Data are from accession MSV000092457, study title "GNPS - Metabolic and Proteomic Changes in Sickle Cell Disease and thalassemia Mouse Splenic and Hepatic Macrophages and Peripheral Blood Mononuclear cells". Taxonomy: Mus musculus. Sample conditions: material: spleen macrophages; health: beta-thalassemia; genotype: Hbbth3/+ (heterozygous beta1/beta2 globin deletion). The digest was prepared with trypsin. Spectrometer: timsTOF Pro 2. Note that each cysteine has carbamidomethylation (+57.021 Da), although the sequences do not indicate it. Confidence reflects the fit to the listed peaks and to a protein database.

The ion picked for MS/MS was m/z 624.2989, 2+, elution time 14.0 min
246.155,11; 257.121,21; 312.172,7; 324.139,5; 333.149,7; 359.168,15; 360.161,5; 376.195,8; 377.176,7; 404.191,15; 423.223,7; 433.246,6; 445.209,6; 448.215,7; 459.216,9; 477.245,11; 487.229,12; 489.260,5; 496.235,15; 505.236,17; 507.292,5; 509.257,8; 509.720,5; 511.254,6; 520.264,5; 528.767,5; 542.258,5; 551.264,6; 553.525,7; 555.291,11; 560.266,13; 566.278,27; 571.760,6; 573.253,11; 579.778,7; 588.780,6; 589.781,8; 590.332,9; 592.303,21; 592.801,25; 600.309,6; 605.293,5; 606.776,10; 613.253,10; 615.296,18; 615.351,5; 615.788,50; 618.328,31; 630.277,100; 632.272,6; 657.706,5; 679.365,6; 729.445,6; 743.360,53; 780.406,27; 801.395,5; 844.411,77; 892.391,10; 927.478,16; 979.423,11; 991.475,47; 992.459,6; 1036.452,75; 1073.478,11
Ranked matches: {"AGQFTLGNM(ox)HR": "99%"}
Theoretical neutral mass: 1246.5877 Da; Explained intensity: 70%; Bonds covered: 10 of 10; Order not shown by the fragments: none
Ions assigned:
- b3, 257.121
- y2, 312.172
- a4, 376.195
- b4, 404.191
- y3, 459.216
- a5, 477.245
- b5-H2O, 487.229
- y8^2+, 496.235
- b5, 505.236
- y4-CH4SO, 509.257
- y9-H2O^2+, 551.264
- y9^2+, 560.266
- y5-CH4SO, 566.278
- y4, 573.253
- y10-H2O^2+, 579.778
- y10^2+, 588.780
- precursor-CH4SO^2+, 592.303
- precursor-CH4SO^2+ isotope, 592.801
- b6-H2O, 600.309
- y5-NH3, 613.253
- precursor-H2O^2+, 615.296
- precursor-NH3^2+, 615.788
- b6, 618.328
- y5, 630.277
- y6-CH4SO, 679.365
- y6, 743.360
- y7-CH4SO, 780.406
- y7, 844.411
- y8-CH4SO, 927.478
- y8, 991.475
- b10, 1073.478